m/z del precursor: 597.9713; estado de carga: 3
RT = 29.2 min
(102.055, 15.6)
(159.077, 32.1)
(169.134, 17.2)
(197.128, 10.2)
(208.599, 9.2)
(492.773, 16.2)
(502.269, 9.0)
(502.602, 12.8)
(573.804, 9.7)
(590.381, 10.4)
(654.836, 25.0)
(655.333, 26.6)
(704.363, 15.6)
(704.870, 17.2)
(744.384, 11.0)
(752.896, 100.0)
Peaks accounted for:
654.836 → y10^2+
704.363 → y11^2+
752.896 → y12^2+
502.269 → y12^3+
159.077 → b2
744.384 → y12-NH3^2+
169.134 → internal-PV-CO
197.128 → internal-PV
102.055 → Imm-E
502.602 → y12^3+ 13C
655.333 → y10^2+ 13C
704.870 → y11^2+ 13C
Proposed sequence: TGEPVYNAIVWQCRR 90%
Calculated mass: 1790.8886 Da; Precursor mass error: +1.9 ppm; Measured neutral mass: 1790.892 Da

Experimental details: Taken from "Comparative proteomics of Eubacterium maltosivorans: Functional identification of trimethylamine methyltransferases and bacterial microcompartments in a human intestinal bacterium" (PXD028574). The sample derives from Eubacterium maltosivorans. Sample conditions: material: cells; medium: basal medium with 2.5 g/L peptone and 2.5 g/L yeast extract; treatment: carnitine; dose: 20 mM; time: late exponential phase. enzyme=trypsin. Instrument used: Orbitrap Exploris 480. Fragmentation used: HCD.